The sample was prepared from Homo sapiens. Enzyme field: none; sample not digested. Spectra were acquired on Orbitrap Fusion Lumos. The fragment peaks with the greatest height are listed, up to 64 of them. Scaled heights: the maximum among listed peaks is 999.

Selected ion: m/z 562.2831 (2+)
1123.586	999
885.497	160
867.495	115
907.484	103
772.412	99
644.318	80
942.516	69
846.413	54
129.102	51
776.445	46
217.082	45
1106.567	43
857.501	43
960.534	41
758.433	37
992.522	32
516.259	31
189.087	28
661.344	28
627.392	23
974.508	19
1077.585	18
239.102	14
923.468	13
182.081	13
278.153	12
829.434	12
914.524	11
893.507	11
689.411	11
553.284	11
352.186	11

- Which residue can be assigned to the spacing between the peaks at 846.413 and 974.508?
  Taking the difference yields 128.095, in agreement with lysine (K), residue mass 128.095.

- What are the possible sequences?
  1) SEMSARIAKM [0.99]

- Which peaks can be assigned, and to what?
  189.087 = a2; 217.082 = b2; 278.153 = y2; 689.411 = y6; 758.433 = y7-18; 776.445 = y7; 846.413 = b8; 907.484 = y8; 974.508 = b9

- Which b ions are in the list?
  b2, b8 and b9.

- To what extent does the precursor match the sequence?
  Theory gives m/z 562.2836; the error is then -0.8 ppm.

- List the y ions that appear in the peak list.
  y2, y6, y7 and y8.

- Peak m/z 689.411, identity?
  The ion at m/z 689.411 is y6, corresponding to the last 6 residues (ARIAKM), charge 1+.